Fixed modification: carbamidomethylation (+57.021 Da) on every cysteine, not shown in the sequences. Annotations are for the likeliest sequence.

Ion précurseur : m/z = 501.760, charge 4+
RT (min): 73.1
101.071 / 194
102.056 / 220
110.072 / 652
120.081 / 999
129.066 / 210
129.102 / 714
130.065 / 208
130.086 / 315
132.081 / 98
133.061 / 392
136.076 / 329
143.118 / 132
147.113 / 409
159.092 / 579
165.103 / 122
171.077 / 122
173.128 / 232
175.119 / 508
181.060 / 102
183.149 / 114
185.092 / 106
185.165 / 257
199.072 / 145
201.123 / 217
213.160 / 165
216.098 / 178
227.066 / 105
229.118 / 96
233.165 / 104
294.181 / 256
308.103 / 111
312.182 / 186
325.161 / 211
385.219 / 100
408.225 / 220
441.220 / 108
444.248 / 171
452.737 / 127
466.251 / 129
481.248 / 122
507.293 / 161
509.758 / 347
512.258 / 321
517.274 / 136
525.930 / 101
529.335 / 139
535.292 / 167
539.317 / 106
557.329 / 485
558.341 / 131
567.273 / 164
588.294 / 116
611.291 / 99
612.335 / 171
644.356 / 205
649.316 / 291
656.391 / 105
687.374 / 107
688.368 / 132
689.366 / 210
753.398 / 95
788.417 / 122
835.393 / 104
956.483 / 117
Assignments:
- 147.113: y1 +K
- 294.181: y2 +F
- 408.225: y3 +N
- 507.293: y4 +V
- 644.356: y5 +H
- 452.737: y7^2 +PY
- 481.248: y8^2 +G
- 509.758: y9^2 +G
- 567.273: y10^2 +N(deam)
- 444.248: b4
- 557.329: b5 +L
- 656.391: b6 +V
- 129.102: y1-H2O
- 130.086: y1-NH3
- 539.317: b5-H2O
- 529.335: a5
- 611.291: internal PYHVN
- 102.056: immonium E
- 110.072: immonium H
- 120.081: immonium F
- 136.076: immonium Y
Putative IDs:
1) KVESLVNTN(deam)GGPYHVNFK (prob. 0.98)
Calculated monoisotopic mass: 2003.0112 Da
Species: Homo sapiens

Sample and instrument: The sample comes from Homo sapiens. The sample: material: peripheral blood mononuclear cells; treatment: inflammatory stimulation; extract: nuclear proteins; method: Q Exactive LC-MS/MS. The peptides come from proteins digested with trypsin. Fragmentation mode: HCD.